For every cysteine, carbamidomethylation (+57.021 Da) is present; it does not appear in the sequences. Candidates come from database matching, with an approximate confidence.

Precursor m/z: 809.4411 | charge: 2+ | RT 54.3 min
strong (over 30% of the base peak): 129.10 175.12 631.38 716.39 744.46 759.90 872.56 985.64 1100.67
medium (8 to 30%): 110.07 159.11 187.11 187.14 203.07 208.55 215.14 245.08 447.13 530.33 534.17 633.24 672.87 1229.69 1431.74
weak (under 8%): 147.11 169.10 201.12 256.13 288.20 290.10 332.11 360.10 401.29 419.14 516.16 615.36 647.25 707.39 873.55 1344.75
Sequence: VSSDEDLKLTELLR 99%
PTMs: none; Molecular formula: C69H120N18O26; Matched intensity: 82%; Cleavages seen: 13 of 13; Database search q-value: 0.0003; Source protein: Sorting nexin-5 (SNX5, Q9Y5X3); Protein positions: 283-296; Taxon: Homo sapiens; Residues the ladder does not order: none
What each peak is: 175.12 = y(1) +R; 288.20 = y(2) +L; 401.29 = y(3) +L; 530.33 = y(4) +E; 631.38 = y(5) +T; 744.46 = y(6) +L; 872.56 = y(7) +K; 985.64 = y(8) +L; 1100.67 = y(9) +D; 615.36 = y(10) 2+ +E; 672.87 = y(11) 2+ +D; 716.39 = y(12) 2+ +S; 759.90 = y(13) 2+ +S; 187.11 = b(2) +VS; 633.24 = b(6); 707.39 = y(12)-H2O 2+; 169.10 = b(2)-H2O; 256.13 = b(3)-H2O; 159.11 = a(2); 187.14 = int(LT-CO); 203.07 = int(SD); 215.14 = int(LT); 245.08 = int(DE); 290.10 = int(SSD); 332.11 = int(SDE); 360.10 = int(DED); 419.14 = int(SSDE); 447.13 = int(SDED)

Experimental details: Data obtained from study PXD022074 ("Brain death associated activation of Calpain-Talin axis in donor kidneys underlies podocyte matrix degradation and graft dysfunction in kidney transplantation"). The sample comes from Homo sapiens. Recorded for this sample: run type: fraction series; material: kidney cortex biopsy, pooled; fraction: gel slice 14. Digestion was done with trypsin. Spectra were acquired on Q Exactive HF.